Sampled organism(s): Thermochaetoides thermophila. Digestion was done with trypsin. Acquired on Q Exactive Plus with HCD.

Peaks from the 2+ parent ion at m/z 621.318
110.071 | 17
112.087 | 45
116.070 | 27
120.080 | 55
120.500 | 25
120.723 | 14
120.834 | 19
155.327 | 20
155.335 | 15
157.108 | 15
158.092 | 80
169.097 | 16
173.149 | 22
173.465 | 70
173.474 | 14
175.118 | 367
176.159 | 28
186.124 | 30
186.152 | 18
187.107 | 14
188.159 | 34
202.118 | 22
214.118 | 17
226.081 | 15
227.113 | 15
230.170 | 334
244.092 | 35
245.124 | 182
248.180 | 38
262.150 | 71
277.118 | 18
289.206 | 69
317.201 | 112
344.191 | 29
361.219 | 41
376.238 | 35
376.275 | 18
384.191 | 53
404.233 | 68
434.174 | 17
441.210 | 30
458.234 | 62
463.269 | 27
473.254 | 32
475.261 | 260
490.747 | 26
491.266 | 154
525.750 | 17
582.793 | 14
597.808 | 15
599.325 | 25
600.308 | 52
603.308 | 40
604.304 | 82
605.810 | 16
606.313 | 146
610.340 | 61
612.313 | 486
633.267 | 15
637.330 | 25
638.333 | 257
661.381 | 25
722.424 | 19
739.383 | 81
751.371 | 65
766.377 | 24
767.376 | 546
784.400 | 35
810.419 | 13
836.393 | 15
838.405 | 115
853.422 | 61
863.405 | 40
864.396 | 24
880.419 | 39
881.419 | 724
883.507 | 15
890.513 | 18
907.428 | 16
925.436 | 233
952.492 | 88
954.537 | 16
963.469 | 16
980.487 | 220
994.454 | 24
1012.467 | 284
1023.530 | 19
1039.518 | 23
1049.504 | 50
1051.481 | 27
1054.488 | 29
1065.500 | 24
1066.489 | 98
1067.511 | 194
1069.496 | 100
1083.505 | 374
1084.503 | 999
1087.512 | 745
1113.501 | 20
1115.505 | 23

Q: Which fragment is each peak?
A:
881.419,b6
767.376,b5
612.313,prec-H2O(2+)
175.118,y1
230.170,cleaved tag
475.261,y4
638.333,b4
925.436,y8
980.487,b7
1067.511,b8
245.124,y2-NH3
491.266,b3
838.405,y7
317.201,b1
952.492,a7
604.304,y5
739.383,a5
158.092,y1-NH3
262.150,y2
289.206,a1
404.233,b2
751.371,y6
458.234,y4-NH3
610.340,a4
853.422,a6
120.080,imm F
1049.504,b8-H2O
112.087,imm R-NH3
361.219,y3
863.405,b6-H2O
376.238,a2
244.092,int. EN
473.254,b3-H2O
186.124,int. NV-CO
344.191,y3-NH3
463.269,a3
864.396,b6-NH3
1039.518,a8
277.118,int. FE
214.118,int. NV
907.428,y8-H2O
169.097,int. VS-H2O
226.081,int. EN-H2O
157.108,y1-H2O
187.107,int. VS

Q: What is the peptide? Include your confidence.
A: [TMT6plex]-SSSFENVSR
Confidence in the match: almost certain, 99%
Other contenders: none in contention